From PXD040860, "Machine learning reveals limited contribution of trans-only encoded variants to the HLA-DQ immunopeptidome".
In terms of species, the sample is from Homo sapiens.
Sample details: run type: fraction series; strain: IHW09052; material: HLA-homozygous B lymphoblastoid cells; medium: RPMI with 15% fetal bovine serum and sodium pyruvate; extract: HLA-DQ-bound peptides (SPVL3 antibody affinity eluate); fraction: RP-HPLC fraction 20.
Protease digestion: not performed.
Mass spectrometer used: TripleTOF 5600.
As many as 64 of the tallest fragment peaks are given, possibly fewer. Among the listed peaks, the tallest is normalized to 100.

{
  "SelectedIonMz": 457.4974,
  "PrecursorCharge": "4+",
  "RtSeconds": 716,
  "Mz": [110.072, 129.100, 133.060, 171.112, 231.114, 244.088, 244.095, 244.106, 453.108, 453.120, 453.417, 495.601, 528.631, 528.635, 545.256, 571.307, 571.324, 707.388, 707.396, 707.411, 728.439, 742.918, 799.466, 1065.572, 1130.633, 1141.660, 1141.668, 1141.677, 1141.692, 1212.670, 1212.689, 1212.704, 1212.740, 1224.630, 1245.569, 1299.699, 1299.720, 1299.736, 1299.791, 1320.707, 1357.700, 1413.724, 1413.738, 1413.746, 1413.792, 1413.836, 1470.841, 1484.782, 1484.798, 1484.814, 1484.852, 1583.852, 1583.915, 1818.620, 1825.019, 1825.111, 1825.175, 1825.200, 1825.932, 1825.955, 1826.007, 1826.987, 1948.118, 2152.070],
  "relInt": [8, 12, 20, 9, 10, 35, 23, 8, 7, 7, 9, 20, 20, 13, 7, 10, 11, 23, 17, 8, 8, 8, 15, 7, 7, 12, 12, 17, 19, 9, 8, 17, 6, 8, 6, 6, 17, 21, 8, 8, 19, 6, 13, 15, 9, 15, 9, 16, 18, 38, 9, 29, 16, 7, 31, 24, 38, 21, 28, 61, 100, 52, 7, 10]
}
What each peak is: {"y9": 1141.660, "y9 2+": 571.324, "y10": 1212.689, "y11": 1299.736, "y12": 1413.792, "y12 2+": 707.388, "y13": 1484.814, "y13 2+": 742.918, "y13 3+": 495.601, "y14": 1583.852, "y14 3+": 528.631, "b2": 244.095, "immonium H": 110.072}
Suggested sequence: DQVANSAFVERLRKHG, probability 90%
Molecular formula: C78H127N27O24; Calculated mass: 1825.9547 Da; Precursor mass error: +3.2 ppm; Share of listed intensity explained: 21%; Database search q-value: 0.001; From protein: Heat shock protein HSP 90-alpha (HSP90AA1, P07900); Protein's organism: Homo sapiens; Precursor neutral mass: 1825.960 Da